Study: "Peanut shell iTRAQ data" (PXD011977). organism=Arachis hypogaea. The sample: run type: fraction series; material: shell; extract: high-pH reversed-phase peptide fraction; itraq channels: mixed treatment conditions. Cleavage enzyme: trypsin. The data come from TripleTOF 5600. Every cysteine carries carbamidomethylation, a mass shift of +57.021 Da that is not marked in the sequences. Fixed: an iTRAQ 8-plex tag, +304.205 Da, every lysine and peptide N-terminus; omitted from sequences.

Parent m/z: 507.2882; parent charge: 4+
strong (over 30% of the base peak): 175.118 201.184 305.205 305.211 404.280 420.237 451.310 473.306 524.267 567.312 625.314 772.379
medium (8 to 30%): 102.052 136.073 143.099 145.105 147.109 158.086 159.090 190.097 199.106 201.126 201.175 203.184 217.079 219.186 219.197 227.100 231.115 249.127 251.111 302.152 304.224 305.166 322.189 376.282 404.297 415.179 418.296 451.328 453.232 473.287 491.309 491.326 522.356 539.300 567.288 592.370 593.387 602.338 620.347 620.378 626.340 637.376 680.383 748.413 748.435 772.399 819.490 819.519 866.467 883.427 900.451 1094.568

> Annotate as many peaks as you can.
451.310 is y1 | 522.356 is y2 | 593.387 is y3 | 819.490 is y5 | 420.237 is b1 | 567.312 is b2 | 680.383 is b3 | 866.467 is b5 | 1094.568 is b7 | 305.211 is cleaved tag

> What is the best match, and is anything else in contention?
DFIEGLDIPEAAK (prob. 99%)
Another precursor seems to contribute: VSEQFTAMFR (3+, m/z 507.27): 175.118 is y1 | 322.189 is y2 | 453.232 is y3 | 524.267 is y4 | 625.314 is y5 | 748.413 is b4 | 772.379 is y6